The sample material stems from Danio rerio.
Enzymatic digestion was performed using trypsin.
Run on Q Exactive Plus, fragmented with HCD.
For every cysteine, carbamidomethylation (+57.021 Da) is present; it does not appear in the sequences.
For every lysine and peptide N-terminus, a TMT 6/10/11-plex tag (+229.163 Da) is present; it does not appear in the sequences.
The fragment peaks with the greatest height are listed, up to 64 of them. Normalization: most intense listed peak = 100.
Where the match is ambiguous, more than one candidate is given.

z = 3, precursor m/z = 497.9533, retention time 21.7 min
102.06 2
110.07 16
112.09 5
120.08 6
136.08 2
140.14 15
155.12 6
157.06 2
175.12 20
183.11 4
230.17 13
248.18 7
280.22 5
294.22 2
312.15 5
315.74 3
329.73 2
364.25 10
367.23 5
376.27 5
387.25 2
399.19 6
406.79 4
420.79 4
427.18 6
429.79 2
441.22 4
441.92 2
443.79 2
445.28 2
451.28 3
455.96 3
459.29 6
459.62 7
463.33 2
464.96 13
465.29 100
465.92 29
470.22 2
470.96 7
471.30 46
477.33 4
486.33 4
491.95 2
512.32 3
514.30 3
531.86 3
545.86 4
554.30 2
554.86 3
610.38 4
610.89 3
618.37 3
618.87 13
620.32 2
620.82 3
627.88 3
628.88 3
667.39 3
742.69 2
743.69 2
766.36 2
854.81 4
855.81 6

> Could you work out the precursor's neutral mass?
The m/z less the proton mass (1.00728), all multiplied by 3, is 1490.838 Da.

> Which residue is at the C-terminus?
Arginine (R).

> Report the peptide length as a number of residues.
It has 8 residues.

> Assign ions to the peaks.
175.12: y(1)+ +R, 441.22: y(3)+ +HE, 554.30: y(4)+ +I, 667.39: y(5)+ +L, 294.22: b(1)++ +K, 329.73: b(2)++ +A, 364.25: b(3)-H3PO4++, 420.79: b(4)-H3PO4++, 477.33: b(5)-H3PO4++, 545.86: b(6)-H3PO4++, 610.38: b(7)-H3PO4++, 465.29: precursor-H3PO4+++, 491.95: precursor-H2O+++, 102.06: immonium E, 110.07: immonium H, 112.09: immonium R-NH3, 230.17: whole tag

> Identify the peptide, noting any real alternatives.
KAS(ph)LIHER
ID confidence: 0.99

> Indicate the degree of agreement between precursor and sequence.
Referenced to the computed m/z of 497.9531, the error is +0.3 ppm.

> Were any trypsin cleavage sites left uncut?
Cleavage was missed after K1, for a total of 1.

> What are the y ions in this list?
y1, y3, y4 and y5.